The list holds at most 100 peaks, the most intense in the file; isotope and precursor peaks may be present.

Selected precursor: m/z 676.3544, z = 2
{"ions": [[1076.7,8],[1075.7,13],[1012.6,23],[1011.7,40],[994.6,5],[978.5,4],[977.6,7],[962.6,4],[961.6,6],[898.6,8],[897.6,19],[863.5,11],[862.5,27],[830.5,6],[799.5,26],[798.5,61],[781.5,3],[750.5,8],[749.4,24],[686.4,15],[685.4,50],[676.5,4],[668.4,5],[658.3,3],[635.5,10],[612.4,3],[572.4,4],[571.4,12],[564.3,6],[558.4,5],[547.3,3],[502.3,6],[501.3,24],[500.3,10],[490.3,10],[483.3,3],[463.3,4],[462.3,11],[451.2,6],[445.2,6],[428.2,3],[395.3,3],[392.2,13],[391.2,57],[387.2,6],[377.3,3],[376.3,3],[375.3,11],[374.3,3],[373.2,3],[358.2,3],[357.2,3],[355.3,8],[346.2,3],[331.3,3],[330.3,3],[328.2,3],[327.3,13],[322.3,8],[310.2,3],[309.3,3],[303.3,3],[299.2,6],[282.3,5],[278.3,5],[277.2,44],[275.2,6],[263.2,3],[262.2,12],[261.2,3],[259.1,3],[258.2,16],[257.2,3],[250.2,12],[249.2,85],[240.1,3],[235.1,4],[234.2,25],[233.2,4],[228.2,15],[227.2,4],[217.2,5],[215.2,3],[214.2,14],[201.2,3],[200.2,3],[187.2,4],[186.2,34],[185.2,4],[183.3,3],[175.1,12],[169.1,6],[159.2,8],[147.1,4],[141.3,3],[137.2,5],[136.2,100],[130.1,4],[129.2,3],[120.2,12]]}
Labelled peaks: {"175.1": "y1+ +R", "322.3": "y2+ +M[Oxidation]", "451.2": "y3+ +E", "564.3": "y4+ +L", "635.5": "y5+ +A", "749.4": "y6+ +N", "375.3": "y6++", "862.5": "y7+ +I", "961.6": "y8+ +V", "1075.7": "y9+ +N", "277.2": "b2+ +YL", "391.2": "b3+ +N", "490.3": "b4+ +V", "547.3": "y4-NH3+", "373.2": "b3-H2O+", "249.2": "a2+", "462.3": "a4+", "392.2": "b3+ M+1", "750.5": "y6+ M+1", "863.5": "y7+ M+1", "962.6": "y8+ M+1", "1076.7": "y9+ M+1"}
Possible identities: {"YLNVINALEM[Oxidation]R": "99%"}
Modified residues: oxidation on M10 | Formula: C59H98N16O18S | Monoisotopic mass: 1350.6966 Da | Precursor error: -1.7 ppm | Matched intensity: 33% | Protein: Hexamerin 70c (Hex70c, A0A8U1C2Y4) | Position in protein: 325-335 | Protein's organism: Apis mellifera | Measured neutral mass: 1350.694 Da

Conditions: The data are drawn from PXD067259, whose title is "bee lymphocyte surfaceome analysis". Organism(s): Apis mellifera. Sample details: material: hemocytes; extract: cell-surface tryptic shaving peptides. The sample was digested using trypsin. Instrument: Orbitrap Exploris 240 (fragmentation by HCD). Fragment tolerance: 0.5 m/z.